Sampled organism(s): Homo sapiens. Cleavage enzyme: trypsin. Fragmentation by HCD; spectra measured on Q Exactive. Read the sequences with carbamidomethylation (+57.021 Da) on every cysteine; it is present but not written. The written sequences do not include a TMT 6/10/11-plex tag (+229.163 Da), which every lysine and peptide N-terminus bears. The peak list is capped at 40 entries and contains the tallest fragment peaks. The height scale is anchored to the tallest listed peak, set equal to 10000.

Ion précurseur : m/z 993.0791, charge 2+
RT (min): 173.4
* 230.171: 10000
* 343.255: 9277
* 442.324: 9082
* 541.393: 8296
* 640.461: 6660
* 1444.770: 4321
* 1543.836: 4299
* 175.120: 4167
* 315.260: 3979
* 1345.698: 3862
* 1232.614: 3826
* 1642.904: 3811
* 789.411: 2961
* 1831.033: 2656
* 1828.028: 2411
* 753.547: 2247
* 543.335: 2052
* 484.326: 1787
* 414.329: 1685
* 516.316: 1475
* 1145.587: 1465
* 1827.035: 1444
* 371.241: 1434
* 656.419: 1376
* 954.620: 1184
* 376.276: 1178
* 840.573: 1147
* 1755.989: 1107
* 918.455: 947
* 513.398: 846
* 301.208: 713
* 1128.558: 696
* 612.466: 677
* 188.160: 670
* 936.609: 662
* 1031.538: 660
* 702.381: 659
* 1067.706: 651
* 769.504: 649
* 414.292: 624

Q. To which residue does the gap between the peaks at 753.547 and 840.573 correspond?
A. A difference of 87.026 is observed; it matches serine (S), residue mass 87.032.

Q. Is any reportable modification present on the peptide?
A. No modifications to list.

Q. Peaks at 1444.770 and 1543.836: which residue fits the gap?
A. Difference 99.066, in line with valine (V) (residue mass 99.068).

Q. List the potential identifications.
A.
- LVVVISNIESGEVLER [0.99]

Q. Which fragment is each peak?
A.
175.120	y1
516.316	y4
702.381	y6
789.411	y7
918.455	y8
1031.538	y9
1145.587	y10
1232.614	y11
1345.698	y12
1444.770	y13
1543.836	y14
1642.904	y15
343.255	b1
442.324	b2
541.393	b3
640.461	b4
753.547	b5
840.573	b6
954.620	b7
1067.706	b8
1128.558	y10-NH3
936.609	b7-H2O
315.260	a1
414.329	a2
513.398	a3
612.466	a4
230.171	cleaved tag

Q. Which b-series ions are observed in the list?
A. b1, b2, b3, b4, b5, b6, b7 and b8.

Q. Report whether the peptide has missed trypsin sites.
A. No, none.

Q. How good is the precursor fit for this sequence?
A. The mass error is +1.5 ppm, as the calculated m/z is 993.0776.

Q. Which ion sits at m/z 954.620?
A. m/z 954.620, ion b7, the first 7 residues (LVVVISN), charge 1+.